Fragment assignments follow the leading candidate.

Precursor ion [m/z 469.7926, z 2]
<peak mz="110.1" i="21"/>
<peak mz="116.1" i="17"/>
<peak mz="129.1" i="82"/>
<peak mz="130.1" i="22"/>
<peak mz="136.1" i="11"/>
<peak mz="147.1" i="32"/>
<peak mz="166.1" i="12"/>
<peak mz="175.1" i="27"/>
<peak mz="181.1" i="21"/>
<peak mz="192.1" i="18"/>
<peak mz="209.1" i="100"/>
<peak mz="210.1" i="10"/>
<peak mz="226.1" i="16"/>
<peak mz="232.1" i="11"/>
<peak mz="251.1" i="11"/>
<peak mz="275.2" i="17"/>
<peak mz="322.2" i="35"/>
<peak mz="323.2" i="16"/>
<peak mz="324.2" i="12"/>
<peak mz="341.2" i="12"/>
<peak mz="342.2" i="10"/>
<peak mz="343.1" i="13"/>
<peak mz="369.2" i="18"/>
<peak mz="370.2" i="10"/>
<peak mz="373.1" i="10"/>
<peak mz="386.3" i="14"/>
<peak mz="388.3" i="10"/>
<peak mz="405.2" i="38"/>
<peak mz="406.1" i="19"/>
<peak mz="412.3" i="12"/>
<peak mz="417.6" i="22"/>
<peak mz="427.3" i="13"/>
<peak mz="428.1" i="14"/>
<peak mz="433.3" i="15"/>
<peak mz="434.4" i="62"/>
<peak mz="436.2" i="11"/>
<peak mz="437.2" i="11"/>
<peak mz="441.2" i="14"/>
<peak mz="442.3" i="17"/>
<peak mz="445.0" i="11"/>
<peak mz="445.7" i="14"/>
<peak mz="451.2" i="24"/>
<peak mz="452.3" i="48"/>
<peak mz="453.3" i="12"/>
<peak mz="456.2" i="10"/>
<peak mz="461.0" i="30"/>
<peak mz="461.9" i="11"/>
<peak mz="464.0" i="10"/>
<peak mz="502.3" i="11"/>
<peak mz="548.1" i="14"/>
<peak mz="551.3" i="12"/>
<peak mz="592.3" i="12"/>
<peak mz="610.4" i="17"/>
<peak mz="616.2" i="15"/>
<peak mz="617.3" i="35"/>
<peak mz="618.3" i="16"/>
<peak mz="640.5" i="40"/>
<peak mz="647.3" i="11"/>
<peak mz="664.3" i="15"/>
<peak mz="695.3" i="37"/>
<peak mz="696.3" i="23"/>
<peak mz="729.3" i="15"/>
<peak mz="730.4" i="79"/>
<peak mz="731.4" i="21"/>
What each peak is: 147.1: y1 | 275.2: y2 | 388.3: y3 | 551.3: b5 | 664.3: b6 | 129.1: y1-H2O | 647.3: b6-NH3 | 461.0: precursor-H2O++ | 110.1: imm H
Hits:
1) KGHDLLKK (prob. 90%)
Precursor error: -0.3 ppm
Matched intensity: 17%
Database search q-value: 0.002
From protein: Centrosomal protein of 164 kDa (Cep164, Q5DU05)
Protein's organism: Mus musculus
Precursor neutral mass: 937.571 Da
Residues whose order the peaks leave open: K1-L5

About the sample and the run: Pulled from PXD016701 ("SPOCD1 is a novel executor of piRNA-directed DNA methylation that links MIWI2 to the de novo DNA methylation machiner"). The sample comes from Mus musculus. The protease here was trypsin. Spectra from Orbitrap Fusion Lumos, fragmentation method HCD. Fragment m/z values are accurate only to about 0.5.